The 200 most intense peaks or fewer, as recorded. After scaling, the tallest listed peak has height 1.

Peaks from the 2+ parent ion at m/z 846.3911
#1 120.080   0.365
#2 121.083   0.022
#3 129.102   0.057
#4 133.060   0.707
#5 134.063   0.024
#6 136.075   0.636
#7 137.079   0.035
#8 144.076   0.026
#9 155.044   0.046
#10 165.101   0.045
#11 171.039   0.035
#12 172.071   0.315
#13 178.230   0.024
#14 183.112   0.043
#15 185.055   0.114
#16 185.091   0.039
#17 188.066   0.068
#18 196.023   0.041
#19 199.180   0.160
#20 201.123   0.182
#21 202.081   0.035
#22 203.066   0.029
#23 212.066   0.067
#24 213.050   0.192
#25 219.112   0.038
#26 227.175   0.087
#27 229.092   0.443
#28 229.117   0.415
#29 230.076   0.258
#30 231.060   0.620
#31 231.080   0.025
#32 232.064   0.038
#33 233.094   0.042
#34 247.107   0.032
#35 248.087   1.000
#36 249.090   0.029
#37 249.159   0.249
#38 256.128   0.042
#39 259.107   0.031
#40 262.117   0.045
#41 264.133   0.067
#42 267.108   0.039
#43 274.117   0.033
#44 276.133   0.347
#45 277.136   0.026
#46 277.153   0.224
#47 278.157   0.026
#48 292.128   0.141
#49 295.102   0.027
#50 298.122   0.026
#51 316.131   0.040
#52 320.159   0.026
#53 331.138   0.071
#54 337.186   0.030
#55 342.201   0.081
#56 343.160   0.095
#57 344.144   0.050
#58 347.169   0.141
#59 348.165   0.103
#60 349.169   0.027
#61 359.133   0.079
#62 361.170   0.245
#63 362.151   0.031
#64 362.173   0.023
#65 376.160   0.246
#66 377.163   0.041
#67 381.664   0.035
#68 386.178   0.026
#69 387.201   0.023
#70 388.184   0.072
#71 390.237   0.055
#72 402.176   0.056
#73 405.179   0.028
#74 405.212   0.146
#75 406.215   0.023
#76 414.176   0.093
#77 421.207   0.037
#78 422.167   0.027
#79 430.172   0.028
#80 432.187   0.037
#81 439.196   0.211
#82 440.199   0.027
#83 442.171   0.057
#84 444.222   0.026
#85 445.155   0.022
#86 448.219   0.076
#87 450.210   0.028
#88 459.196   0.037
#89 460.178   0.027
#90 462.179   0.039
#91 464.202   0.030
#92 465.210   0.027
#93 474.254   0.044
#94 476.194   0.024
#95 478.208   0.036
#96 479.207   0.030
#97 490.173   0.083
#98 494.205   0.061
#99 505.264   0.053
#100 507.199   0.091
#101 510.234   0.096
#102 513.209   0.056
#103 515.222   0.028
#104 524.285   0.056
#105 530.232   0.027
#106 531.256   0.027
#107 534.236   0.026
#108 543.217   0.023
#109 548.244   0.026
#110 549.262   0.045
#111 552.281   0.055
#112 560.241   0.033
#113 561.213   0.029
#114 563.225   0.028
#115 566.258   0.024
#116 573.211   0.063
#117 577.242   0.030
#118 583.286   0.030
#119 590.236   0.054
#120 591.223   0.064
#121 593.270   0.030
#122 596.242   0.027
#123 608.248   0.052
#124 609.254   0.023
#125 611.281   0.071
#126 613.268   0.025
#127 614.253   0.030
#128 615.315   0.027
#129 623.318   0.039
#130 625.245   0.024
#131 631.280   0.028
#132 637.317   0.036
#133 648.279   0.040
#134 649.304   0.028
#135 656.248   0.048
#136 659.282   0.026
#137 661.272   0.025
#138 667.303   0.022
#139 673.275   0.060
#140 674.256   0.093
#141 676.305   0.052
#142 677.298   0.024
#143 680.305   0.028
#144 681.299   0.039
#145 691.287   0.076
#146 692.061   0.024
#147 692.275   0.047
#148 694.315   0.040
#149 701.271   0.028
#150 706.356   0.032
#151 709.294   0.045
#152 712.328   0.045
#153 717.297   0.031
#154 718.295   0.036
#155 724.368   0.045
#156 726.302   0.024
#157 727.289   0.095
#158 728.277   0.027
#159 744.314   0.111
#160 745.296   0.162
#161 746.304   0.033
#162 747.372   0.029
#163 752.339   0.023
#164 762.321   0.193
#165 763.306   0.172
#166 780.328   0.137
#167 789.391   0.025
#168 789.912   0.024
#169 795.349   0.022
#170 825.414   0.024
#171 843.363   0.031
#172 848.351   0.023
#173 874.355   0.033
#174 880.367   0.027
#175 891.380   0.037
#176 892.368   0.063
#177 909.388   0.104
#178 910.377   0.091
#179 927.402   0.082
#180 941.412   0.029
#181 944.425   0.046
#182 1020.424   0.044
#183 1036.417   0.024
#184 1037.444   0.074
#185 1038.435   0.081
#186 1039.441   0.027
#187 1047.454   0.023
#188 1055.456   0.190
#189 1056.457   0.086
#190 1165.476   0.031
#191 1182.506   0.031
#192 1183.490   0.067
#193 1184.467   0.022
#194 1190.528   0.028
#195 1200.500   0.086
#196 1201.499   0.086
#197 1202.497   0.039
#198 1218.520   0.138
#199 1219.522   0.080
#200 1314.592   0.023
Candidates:
1. NGGFMTTAFQYIIDN (very high)
Modified residues: none
Monoisotopic mass: 1690.7661 Da
Precursor error: +0.9 ppm
From protein: Cathepsin S (CTSS, P25774)
Location: 181-195
Measured neutral mass: 1690.768 Da
Annotated peaks:
133.060,y1
248.087,y2
361.170,y3
474.254,y4
637.317,y5
172.071,b2
229.092,b3
376.160,b4
507.199,b5
608.248,b6
709.294,b7
780.328,b8
927.402,b9
1055.456,b10
1218.520,b11
230.076,y2-H2O
231.060,y2-NH3
343.160,y3-H2O
344.144,y3-NH3
155.044,b2-NH3
212.066,b3-NH3
359.133,b4-NH3
490.173,b5-NH3
590.236,b6-H2O
591.223,b6-NH3
691.287,b7-H2O
692.275,b7-NH3
762.321,b8-H2O
763.306,b8-NH3
909.388,b9-H2O
910.377,b9-NH3
1037.444,b10-H2O
1038.435,b10-NH3
1200.500,b11-H2O
1201.499,b11-NH3
144.076,a2
348.165,a4
479.207,a5
681.299,a7
752.339,a8
1190.528,a11
199.180,int(II-CO)
201.123,int(ID-CO)
219.112,int(AF)
227.175,int(II)
229.117,int(ID)
233.094,int(MT)
249.159,int(YI-CO)
262.117,int(GGF)
264.133,int(QY-CO)
276.133,int(FQ)
277.153,int(YI)
292.128,int(QY)
320.159,int(TAF)
342.201,int(IID)
347.169,int(AFQ)
390.237,int(YII)
405.179,int(MTTA)
405.212,int(QYI)
421.207,int(TTAF)
439.196,int(FQY)
448.219,int(TAFQ)
505.264,int(YIID)
510.234,int(AFQY)
552.281,int(FQYI)
120.080,imm. F
136.075,imm. Y
121.083,imm. F isotope
134.063,y1 isotope
137.079,imm. Y isotope
231.080,y2-H2O isotope
232.064,y2-NH3 isotope
249.090,y2 isotope
277.136,int(FQ) isotope
278.157,int(YI) isotope
349.169,a4 isotope
362.173,y3 isotope
377.163,b4 isotope
406.215,int(QYI) isotope
440.199,int(FQY) isotope
609.254,b6 isotope
1039.441,b10-NH3 isotope
1056.457,b10 isotope
1202.497,b11-NH3 isotope
1219.522,b11 isotope

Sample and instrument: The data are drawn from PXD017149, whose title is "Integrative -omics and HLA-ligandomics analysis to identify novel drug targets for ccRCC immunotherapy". The biological source of the sample is Homo sapiens. HLA ligandomics of clear cell renal cell carcinoma tumors, paired non-tumor kidney tissue and benign tissues was used to find tumor-exclusive HLA-presented peptides. These were intersected with ccRCC-enriched pathway genes from transcriptomics to propose immunotherapy targets. Recorded for this sample: material: tumor tissue; clinical group: clear cell renal cell carcinoma; extract: HLA class II peptides (Tü39 and L243 immunoprecipitation). There was no protease digestion in this experiment. Note that the data were acquired on LTQ Orbitrap with HCD fragmentation.